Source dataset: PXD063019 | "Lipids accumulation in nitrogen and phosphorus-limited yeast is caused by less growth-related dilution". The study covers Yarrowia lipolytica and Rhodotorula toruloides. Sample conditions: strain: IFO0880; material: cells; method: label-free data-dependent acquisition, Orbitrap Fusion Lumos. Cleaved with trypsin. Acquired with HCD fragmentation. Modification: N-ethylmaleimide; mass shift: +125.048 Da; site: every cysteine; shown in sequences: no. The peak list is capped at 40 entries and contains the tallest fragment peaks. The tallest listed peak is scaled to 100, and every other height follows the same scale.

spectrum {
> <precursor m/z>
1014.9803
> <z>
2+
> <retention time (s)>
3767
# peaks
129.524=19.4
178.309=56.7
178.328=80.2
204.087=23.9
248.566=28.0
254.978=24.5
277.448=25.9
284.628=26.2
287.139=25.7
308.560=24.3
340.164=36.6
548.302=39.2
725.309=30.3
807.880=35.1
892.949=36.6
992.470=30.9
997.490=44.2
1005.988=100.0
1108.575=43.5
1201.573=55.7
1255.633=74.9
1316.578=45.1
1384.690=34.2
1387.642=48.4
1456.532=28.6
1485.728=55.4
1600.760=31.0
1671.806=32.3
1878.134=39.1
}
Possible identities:
#1 GAGTAADTEFTTNMISSNIK (strong)
Formula: C84H137N23O33S | Matched intensity: 40% | Bonds covered: 8 of 19 | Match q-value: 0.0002 | Measured neutral mass: 2027.946 Da
Peaks accounted for:
1005.988,p-H2O++
1255.633,y_11
1485.728,y_13
1108.575,y_10
548.302,y_5
340.164,b_5-H2O
1384.690,y_12
1671.806,y_15
1600.760,y_14
287.139,b_4